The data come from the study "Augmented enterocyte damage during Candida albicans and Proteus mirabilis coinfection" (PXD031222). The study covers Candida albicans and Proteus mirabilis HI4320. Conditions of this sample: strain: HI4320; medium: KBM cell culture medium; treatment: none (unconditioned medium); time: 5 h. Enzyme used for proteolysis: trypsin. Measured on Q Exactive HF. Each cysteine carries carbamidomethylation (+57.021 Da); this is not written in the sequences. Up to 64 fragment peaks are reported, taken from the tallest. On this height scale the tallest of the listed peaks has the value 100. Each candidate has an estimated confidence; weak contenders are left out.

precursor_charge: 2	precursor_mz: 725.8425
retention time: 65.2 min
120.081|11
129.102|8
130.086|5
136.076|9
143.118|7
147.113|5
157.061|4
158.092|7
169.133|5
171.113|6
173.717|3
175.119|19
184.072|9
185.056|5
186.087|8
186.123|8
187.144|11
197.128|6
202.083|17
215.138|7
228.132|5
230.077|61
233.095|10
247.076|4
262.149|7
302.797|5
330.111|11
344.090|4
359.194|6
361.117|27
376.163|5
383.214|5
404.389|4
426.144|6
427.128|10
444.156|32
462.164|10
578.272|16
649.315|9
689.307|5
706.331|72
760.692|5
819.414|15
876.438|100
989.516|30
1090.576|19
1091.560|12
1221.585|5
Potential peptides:
1) NDMTIGIGAGQMSR (very strong)
Mods: none
Formula: C57H99N19O21S2
Theoretical neutral mass: 1449.6704 Da
Mass error: +0.0 ppm
Explained intensity: 78%
Cleavages seen: 10 of 13
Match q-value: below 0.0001
From protein: Bifunctional purine biosynthesis protein PurH (purH, B4EYT2)
Taxon: Proteus mirabilis
Order taken from the database: N1-D2, G10-M12
Annotation: y9 876.438, y7 706.331, b2 230.077, b4-H2O 444.156, y10 989.516, b3 361.117, y11 1090.576, y1 175.119, a2 202.083, y5 578.272, y8 819.414, int(TI-CO) 187.144, b4 462.164, int(MT) 233.095, y6 649.315, int(GQ) 186.087, int(TI) 215.138, y2 262.149, y1-NH3 158.092, int(IG-CO) 143.118, int(TI-H2O) 197.128, int(IG) 171.113, y3-NH3 376.163, y7-NH3 689.307, b3-NH3 344.090, int(DM) 247.076